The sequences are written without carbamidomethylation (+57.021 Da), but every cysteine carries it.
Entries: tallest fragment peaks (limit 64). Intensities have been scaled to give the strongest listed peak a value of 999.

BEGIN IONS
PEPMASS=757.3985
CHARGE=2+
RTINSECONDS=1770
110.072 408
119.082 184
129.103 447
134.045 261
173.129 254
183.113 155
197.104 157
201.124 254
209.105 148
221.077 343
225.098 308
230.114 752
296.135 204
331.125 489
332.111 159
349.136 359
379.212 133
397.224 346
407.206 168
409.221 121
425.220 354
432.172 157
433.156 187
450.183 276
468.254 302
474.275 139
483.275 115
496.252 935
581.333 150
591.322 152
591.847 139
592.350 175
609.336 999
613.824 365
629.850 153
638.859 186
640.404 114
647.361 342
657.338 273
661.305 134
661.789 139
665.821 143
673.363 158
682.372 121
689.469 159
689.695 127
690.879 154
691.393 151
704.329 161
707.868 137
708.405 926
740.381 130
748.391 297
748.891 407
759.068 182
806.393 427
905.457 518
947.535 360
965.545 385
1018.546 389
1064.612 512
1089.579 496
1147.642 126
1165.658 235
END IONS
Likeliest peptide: VTSHAIVKEVTQSD (confident, 99%)
Modifications: none
Formula: C64H108N18O24
Theoretical neutral mass: 1512.7784 Da
Share of listed intensity explained: 78%
Backbone bonds with an ion: 12 of 13
Taxon: Homo sapiens
Fragment matches: 134.045 y1 | 221.077 y2 | 349.136 y3 | 450.183 y4 | 806.393 y7 | 905.457 y8 | 1018.546 y9 | 1089.579 y10 | 613.824 y11^2+ | 657.338 y12^2+ | 707.868 y13^2+ | 201.124 b2 | 496.252 b5 | 609.336 b6 | 708.405 b7 | 965.545 b9 | 483.275 b9^2+ | 1064.612 b10 | 1165.658 b11 | 647.361 b12^2+ | 690.879 b13^2+ | 331.125 y3-H2O | 332.111 y3-NH3 | 432.172 y4-H2O | 433.156 y4-NH3 | 183.113 b2-H2O | 407.206 b4-H2O | 591.322 b6-H2O | 947.535 b9-H2O | 1147.642 b11-H2O | 682.372 b13-NH3^2+ | 173.129 a2 | 468.254 a5 | 748.391 parent-H2O^2+ | 748.891 parent-NH3^2+ | 197.104 int. SH-CO | 209.105 int. HA | 225.098 int. SH | 230.114 int. TQ | 296.135 int. SHA | 409.221 int. SHAI | 110.072 Imm-H

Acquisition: The study covers Homo sapiens and Mus musculus. Sample details: strain: hiPSC-derived induced neurons; material: induced neurons; time: 3 weeks; extract: postsynaptic density fraction. Peptides were generated by digestion with trypsin. Fragmentation was carried out by HCD, with Q Exactive as the instrument.